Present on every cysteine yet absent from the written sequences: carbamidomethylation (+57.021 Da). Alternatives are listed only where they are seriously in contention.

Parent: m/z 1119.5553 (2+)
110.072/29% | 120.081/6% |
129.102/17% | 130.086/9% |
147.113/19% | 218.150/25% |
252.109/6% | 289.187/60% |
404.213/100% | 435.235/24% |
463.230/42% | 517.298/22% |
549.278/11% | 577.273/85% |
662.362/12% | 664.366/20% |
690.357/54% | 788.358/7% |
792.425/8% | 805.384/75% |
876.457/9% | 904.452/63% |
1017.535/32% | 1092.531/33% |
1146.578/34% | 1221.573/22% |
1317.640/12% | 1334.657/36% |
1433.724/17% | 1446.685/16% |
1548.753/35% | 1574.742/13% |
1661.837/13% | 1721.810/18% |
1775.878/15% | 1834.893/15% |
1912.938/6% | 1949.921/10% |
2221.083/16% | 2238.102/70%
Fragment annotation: 147.113 (y1), 1548.753 (y14), 1661.837 (y15), 1775.878 (y16), 463.230 (b4), 577.273 (b5), 690.357 (b6), 129.102 (y1-H2O), 130.086 (y1-NH3), 904.452 (y8-NH3), 435.235 (a4), 549.278 (a5), 662.362 (a6), 2238.102 (precursor), 110.072 (H immonium), 120.081 (F immonium)
Peptide candidates:
#1 [Delta:H(2)C(2)]-EHGINIFGPNPDSIRVM[Oxidation]GDK 25%
#2 [Delta:H(2)C(2)]-EHGINFIGPNPDSIRVM[Oxidation]GDK 10%
Observed mass: 2237.096 Da

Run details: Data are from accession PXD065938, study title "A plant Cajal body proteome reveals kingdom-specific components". Sample organism: Nicotiana benthamiana. The protein sample was treated with trypsin for digestion. Charge deconvolution was applied to those fragments whose charge was readable.